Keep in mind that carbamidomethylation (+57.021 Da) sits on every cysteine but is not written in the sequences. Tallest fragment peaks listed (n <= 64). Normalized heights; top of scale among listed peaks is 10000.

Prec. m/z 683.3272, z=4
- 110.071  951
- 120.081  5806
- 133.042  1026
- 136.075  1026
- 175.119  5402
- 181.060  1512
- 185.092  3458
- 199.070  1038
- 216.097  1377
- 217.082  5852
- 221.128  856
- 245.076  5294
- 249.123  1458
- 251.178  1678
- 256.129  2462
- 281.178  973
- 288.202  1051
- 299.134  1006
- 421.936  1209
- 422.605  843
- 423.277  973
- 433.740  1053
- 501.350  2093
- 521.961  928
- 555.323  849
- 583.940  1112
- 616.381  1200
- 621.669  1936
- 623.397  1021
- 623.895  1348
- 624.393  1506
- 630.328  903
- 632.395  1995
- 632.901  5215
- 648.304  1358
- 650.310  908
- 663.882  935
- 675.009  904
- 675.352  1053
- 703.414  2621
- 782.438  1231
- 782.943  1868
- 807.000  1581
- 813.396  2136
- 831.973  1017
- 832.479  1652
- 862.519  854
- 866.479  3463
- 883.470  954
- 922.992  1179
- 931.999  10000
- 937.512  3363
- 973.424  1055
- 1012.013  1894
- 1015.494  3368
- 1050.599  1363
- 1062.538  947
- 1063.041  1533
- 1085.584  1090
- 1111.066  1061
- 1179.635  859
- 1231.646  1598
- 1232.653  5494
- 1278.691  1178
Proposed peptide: DEFTNTCPSDK[+28.0313]EVEIAYSDVAK[+28.0313]R [fairly confident, 85%]
Mods: dimethylation on K11 and dimethylation on K22; Molecular formula: C117H184N30O43S; Cleavages seen: 15 of 22; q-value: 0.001; Measured neutral mass: 2729.280 Da; Order not shown by the fragments: D1-E2, F3-N5, S9-D10, K11-E12, V20-K22
Explained peaks: 175.12 = y1, 501.35 = y4, 251.18 = y4^2, 616.38 = y5, 703.41 = y6, 866.48 = y7, 433.74 = y7^2, 937.51 = y8, 1050.60 = y9, 1179.64 = y10, 1278.69 = y11, 782.44 = y13^2, 521.96 = y13^3, 883.47 = y15^2, 932.00 = y16^2, 621.67 = y16^3, 1012.01 = y17^2, 675.01 = y17^3, 1062.54 = y18^2, 245.08 = b2, 922.99 = y16-H2O^2, 217.08 = a2, 185.09 = internal PS, 216.10 = internal TN, 221.13 = internal FT-CO, 249.12 = internal FT, 120.08 = immonium F, 133.04 = immonium C(cam), 136.08 = immonium Y, 782.94 = y13^2 13C, 1063.04 = y18^2 13C

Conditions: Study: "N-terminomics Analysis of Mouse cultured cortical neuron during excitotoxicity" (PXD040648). Organism: Mus musculus. enzyme=trypsin. Fragmentation: HCD; instrument: LTQ Orbitrap.